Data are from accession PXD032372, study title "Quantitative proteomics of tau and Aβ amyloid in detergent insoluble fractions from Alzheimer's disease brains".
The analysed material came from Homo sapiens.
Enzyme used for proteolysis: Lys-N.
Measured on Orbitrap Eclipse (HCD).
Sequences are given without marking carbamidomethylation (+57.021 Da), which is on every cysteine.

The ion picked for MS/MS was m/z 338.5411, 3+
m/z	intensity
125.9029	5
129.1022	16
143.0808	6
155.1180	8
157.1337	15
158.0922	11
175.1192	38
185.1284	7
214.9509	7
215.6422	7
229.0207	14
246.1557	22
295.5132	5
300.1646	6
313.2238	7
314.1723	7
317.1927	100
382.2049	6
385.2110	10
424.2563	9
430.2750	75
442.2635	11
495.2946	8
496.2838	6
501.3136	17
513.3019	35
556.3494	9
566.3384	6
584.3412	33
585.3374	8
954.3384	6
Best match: KAIEAALAAR
Conf.: almost certain
Molecular formula: C44H80N14O13
Mass error: -1.4 ppm
Bonds covered: 7 of 9
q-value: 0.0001
From protein: Delta-1-pyrroline-5-carboxylate dehydrogenase, mitochondrial (ALDH4A1, P30038)
Taxon: Homo sapiens
Observed mass: 1012.601 Da
Order not shown by the fragments: K1-I3
Assigned peaks: 175.12 is y1, 246.16 is y2, 317.19 is y3, 430.28 is y4, 215.64 is y4(2+), 501.31 is y5, 313.22 is b3, 442.26 is b4, 513.30 is b5, 584.34 is b6, 158.09 is y1-17, 300.16 is y3-17, 424.26 is b4-18, 495.29 is b5-18, 143.08 is internal-AA, 157.13 is internal-AI-28, 185.13 is internal-AI, 314.17 is internal-AIE